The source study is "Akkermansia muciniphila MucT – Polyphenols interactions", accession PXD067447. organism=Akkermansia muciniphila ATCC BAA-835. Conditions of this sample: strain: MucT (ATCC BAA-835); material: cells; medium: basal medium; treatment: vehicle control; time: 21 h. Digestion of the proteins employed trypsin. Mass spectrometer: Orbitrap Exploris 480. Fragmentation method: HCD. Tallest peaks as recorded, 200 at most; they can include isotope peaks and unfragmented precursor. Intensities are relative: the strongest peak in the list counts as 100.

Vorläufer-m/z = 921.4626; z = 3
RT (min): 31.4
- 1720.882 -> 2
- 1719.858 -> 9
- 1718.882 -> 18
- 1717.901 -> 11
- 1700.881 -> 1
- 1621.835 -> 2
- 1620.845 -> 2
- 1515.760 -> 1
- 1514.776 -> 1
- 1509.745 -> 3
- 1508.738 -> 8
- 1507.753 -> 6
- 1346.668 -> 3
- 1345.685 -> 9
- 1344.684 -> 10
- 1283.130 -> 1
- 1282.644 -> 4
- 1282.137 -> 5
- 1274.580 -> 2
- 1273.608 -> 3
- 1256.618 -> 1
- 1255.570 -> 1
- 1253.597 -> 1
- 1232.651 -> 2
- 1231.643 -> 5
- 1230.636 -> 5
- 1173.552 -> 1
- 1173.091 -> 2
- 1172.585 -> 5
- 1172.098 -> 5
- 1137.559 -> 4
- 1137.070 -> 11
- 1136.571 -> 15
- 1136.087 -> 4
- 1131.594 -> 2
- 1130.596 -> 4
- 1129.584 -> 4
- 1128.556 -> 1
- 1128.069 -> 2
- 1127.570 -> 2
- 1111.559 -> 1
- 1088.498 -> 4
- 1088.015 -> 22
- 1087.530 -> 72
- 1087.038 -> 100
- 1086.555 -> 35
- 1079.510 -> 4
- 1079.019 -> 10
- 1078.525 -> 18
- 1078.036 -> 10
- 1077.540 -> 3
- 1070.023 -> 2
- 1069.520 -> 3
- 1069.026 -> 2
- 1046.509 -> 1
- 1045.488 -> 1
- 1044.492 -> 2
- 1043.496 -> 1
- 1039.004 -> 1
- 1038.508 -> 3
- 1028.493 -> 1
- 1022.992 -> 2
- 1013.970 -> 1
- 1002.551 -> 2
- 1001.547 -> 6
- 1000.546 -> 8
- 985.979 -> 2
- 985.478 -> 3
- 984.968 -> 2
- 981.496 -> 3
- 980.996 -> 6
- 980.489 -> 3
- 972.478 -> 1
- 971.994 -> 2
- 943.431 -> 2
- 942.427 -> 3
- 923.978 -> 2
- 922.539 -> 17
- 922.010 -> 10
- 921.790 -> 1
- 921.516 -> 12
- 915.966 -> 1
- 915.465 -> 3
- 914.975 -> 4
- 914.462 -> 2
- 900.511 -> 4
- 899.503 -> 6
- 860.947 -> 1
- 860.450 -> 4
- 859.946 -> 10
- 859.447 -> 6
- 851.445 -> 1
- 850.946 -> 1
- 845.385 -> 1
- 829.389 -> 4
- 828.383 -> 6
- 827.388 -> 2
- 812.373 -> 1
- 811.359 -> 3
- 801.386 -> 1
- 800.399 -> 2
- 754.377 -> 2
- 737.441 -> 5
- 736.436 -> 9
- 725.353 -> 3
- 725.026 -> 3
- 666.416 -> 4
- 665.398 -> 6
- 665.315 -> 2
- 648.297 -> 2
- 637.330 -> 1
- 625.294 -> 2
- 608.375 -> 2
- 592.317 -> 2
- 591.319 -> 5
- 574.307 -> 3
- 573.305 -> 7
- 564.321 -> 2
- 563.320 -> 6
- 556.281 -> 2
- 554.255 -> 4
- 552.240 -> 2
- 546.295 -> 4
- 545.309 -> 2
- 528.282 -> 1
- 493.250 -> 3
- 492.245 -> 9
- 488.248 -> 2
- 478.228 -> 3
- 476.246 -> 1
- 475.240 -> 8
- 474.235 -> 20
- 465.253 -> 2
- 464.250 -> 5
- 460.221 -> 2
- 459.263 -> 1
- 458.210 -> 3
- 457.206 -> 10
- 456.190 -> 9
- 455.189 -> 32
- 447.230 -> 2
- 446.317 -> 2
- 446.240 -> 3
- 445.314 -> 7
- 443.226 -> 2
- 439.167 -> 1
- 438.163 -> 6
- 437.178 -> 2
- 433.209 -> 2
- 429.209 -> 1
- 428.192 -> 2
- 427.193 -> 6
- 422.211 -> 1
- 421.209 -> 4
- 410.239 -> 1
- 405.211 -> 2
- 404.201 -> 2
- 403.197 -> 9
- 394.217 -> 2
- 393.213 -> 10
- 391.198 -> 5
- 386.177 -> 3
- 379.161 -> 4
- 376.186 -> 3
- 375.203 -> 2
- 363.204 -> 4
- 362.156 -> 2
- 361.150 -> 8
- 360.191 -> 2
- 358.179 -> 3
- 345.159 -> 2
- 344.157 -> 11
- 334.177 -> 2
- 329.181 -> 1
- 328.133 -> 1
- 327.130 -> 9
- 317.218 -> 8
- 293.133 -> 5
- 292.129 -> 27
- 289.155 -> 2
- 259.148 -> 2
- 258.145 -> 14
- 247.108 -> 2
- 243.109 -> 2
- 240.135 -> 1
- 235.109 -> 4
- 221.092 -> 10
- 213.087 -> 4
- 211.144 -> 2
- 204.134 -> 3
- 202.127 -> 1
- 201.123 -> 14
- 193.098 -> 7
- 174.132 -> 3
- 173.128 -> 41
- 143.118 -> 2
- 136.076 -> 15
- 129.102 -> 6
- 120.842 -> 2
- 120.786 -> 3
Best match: SIGYAVPDNQPLYNTETYAGYKLGK (confidence 0.99)
PTMs: none; Formula: C126H188N30O40; Cleavages seen: 20 of 24; Taxon: Akkermansia muciniphila; Neutral mass: 2761.366 Da; Order not shown by the fragments: S1-I2, P7-D8, N9-Q10, G24-K25
Peaks accounted for: 204.13 is y2+; 317.22 is y3+; 445.31 is y4+; 608.38 is y5+; 665.40 is y6+; 736.44 is y7+; 899.50 is y8+; 1000.55 is y9+; 1129.58 is y10+; 1230.64 is y11+; 1344.68 is y12+; 1507.75 is y13+; 754.38 is y13++; 1620.85 is y14+; 1717.90 is y15+; 859.45 is y15++; 980.49 is y17++; 1136.09 is y20++; 201.12 is b2+; 258.15 is b3+; 421.21 is b4+; 492.25 is b5+; 591.32 is b6+; 129.10 is y1-H2O+; 1700.88 is y15-NH3+; 914.46 is y16-H2O++; 914.98 is y16-NH3++; 971.99 is y17-NH3++; 1077.54 is y19-H2O++; 1078.04 is y19-NH3++; 1127.57 is y20-NH3++; 240.14 is b3-H2O+; 403.20 is b4-H2O+; 474.24 is b5-H2O+; 573.31 is b6-H2O+; 173.13 is a2+; 393.21 is a4+; 464.25 is a5+; 563.32 is a6+; 915.47 is precursor-H2O+++; 292.13 is internal GYA; 327.13 is internal PDN; 334.18 is internal IGY; 361.15 is internal YNT-H2O; 379.16 is internal YNT; 391.20 is internal LYN; 405.21 is internal IGYA; 455.19 is internal PDNQ; 488.25 is internal PLYN; 552.24 is internal PDNQP; 136.08 is immonium Y; 174.13 is a2+ isotope; 202.13 is b2+ isotope; 259.15 is b3+ isotope; 293.13 is internal GYA isotope; 328.13 is internal PDN isotope; 362.16 is internal YNT-H2O isotope; 394.22 is a4+ isotope; 404.20 is b4-H2O+ isotope; 422.21 is b4+ isotope; 446.32 is y4+ isotope; 456.19 is internal PDNQ isotope; 465.25 is a5+ isotope; 475.24 is b5-H2O+ isotope; 476.25 is b5-H2O+ 2nd isotope; 493.25 is b5+ isotope; 564.32 is a6+ isotope; 574.31 is b6-H2O+ isotope; 737.44 is y7+ isotope; 859.95 is y15++ isotope; 860.45 is y15++ 2nd isotope; 860.95 is y15++ 3rd isotope; 900.51 is y8+ isotope; 981.00 is y17++ isotope; 981.50 is y17++ 2nd isotope; 1001.55 is y9+ isotope; 1002.55 is y9+ 2nd isotope; 1128.07 is y20-NH3++ isotope; 1130.60 is y10+ isotope; 1131.59 is y10+ 2nd isotope; 1231.64 is y11+ isotope; 1232.65 is y11+ 2nd isotope; 1345.69 is y12+ isotope; 1621.84 is y14+ isotope